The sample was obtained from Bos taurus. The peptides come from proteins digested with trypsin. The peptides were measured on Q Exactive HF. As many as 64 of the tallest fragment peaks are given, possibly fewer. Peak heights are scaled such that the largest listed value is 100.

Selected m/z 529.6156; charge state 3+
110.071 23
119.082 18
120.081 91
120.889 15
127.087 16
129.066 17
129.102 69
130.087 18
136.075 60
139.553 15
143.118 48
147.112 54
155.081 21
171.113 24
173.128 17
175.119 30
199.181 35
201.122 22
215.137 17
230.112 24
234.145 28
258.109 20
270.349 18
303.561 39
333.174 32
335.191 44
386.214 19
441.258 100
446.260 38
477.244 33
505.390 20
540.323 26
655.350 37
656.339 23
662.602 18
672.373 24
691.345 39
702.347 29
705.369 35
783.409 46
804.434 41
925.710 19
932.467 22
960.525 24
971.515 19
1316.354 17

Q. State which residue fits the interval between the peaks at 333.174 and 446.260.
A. A residue mass of 113.084, that of leucine or isoleucine (L/I), matches the observed gap of 113.086.

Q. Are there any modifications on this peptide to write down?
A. No modification to report.

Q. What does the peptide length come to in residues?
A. 14 residues in total.

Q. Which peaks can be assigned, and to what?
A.
441.258  b4
129.102  y1-H2O
147.112  y1
783.409  b7
804.434  y7
691.345  y6
446.260  y4
655.350  b6
333.174  y3
540.323  b5
656.339  b12++
130.087  y1-NH3

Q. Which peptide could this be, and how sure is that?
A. RGLNVDQLNMLGEK
Chance of being right: 0.99

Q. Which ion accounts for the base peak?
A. At m/z 441.258: b4, corresponding to the first 4 residues (RGLN), charge 1+.